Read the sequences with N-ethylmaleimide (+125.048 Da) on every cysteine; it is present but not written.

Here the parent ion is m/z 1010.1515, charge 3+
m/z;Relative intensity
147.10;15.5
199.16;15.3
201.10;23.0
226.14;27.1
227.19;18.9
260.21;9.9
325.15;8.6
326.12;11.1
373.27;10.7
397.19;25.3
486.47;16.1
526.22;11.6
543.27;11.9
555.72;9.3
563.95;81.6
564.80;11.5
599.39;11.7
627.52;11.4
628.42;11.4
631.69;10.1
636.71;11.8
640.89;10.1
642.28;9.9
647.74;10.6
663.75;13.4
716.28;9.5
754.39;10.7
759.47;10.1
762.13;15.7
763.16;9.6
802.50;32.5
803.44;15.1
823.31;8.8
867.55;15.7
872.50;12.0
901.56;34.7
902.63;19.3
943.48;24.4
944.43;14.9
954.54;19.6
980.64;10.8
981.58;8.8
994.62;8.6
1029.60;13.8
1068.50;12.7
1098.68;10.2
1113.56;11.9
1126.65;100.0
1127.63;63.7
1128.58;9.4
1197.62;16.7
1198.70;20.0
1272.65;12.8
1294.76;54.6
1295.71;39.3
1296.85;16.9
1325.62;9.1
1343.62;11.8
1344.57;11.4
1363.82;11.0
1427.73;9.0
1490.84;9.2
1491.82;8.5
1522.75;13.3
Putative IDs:
1) LLEGDGGPNTGGM[Oxidation]GAYCPAPQVSNDLLLK - 99%
Formula: C130H206N34O45S2; Backbone bonds with an ion: 16 of 28; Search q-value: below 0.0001; Protein match: Trifunctional purine biosynthetic protein adenosine-3 (GART, P22102); Organism: Homo sapiens; Precursor neutral mass: 3027.433 Da; Residues the ladder does not order: L1-G7, P8-T10, M13-G14, S23-D25
Fragment annotation: 1126.65 y10, 563.95 y10(2+), 1127.63 y10+i, 1294.76 y12, 1295.71 y12+i, 901.56 y8, 802.50 y7, 954.54 b10, 902.63 y8+i, 1197.62 y11, 486.47 y4, 762.13 y13(2+), 147.10 y1, 199.16 a2, 803.44 y7+i, 1029.60 y9, 1522.75 y13, 1068.50 b12, 636.71 b14(2+), 1343.62 b15, 1344.57 b15+i, 373.27 y3, 260.21 y2, 642.28 b7, 1325.62 b15-H2O

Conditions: The study covers Homo sapiens and Mus musculus. In situ TCA precipitation, lysis with NEM thiol blocking, acetone re-precipitation, in-gel trypsin digestion; C18 nanoLC 130-min gradient, Orbitrap Fusion Lumos with FAIMS (-40/-55/-70 V), DDA with HCD and ion-trap MS2. Conditions of this sample: extract: in-gel tryptic digest. The proteins underwent trypsin digestion. Data were collected with HCD fragmentation on Orbitrap Fusion Lumos. MS2 resolution: low (0.5 m/z tolerance).